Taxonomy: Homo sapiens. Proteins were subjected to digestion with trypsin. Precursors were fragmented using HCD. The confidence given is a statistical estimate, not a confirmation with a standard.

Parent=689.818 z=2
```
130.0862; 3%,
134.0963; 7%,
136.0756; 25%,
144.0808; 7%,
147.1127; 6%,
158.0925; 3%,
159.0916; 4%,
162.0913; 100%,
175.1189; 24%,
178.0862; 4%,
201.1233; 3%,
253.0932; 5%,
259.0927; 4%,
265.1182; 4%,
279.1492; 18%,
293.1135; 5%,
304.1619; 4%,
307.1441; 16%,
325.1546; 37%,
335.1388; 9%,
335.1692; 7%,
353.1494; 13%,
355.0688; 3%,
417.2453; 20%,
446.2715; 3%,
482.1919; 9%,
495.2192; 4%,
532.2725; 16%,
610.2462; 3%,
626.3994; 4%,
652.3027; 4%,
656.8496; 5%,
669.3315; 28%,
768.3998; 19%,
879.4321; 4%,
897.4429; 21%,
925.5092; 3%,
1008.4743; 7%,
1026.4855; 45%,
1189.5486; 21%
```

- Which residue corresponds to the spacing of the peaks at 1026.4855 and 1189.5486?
  The residue mass of tyrosine (Y) is 163.0633, which matches the gap of 163.0631.

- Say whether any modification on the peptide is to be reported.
  Yes. To be listed: acetylation on the N-terminus.

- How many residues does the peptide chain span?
  Length: 10 residues.

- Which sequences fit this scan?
  [Acetyl]-FYEEVHDLER
Conf.: 99%

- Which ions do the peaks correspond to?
  y1 175.1189, y2 304.1619, y3 417.2453, y4 532.2725, y5 669.3315, y5^2+ 335.1692, y6 768.3998, y7 897.4429, y8 1026.4855, y9 1189.5486, b2 353.1494, b3 482.1919, y1-NH3 158.0925, y5-NH3 652.3027, y7-H2O 879.4321, y8-H2O 1008.4743, b2-H2O 335.1388, a1 162.0913, a2 325.1546, int HD 253.0932, int EE 259.0927, int YE-CO 265.1182, int YE 293.1135, int EEVH 495.2192, Imm-Y 136.0756

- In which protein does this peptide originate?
  Nucleosome assembly protein 1-like 4 (NAP1L4, Q99733), residues 84 to 93; it is shared, with other genes numbering 1.

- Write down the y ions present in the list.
  y1, y2, y3, y4, y5, y6, y7, y8 and y9.